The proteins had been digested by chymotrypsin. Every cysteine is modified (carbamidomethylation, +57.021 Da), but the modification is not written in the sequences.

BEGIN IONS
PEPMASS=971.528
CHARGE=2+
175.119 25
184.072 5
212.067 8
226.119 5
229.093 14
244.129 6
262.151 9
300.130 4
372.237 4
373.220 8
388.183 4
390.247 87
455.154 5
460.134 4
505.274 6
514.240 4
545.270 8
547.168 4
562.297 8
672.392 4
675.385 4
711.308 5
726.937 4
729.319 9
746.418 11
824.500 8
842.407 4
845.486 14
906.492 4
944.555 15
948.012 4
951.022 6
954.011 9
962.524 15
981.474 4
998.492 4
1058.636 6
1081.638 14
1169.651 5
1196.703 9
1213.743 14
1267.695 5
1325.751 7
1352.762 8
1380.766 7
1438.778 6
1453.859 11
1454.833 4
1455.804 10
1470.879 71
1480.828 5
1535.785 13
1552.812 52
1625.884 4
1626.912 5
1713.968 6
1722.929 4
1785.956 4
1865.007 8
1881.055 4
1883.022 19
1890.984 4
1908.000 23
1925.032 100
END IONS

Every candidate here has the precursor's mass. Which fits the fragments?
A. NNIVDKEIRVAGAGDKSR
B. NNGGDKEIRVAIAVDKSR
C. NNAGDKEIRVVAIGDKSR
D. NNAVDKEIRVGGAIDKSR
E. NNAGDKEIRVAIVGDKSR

Chosen: C (NNAGDKEIRVVAIGDKSR).

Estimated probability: 0.99
Assignments: 175.119 y1, 212.067 b2-17, 229.093 b2, 244.129 int(DK), 262.151 y2, 300.130 b3, 372.237 y3-18, 373.220 y3-17, 388.183 int(GDKS), 390.247 y3, 455.154 b5-17, 505.274 y4, 545.270 y5-17, 562.297 y5, 675.385 y6, 711.308 b7-18, 726.937 y13-18(2+), 729.319 b7, 746.418 y7, 842.407 b8, 845.486 y8, 944.555 y9, 962.524 precursor-18(2+), 981.474 b9-17, 998.492 b9, 1196.703 y11-17, 1213.743 y11, 1325.751 y12-17, 1352.762 a13, 1380.766 b13, 1453.859 y13-17, 1470.879 y13, 1535.785 b15-17, 1552.812 b15, 1625.884 y15-17, 1713.968 y16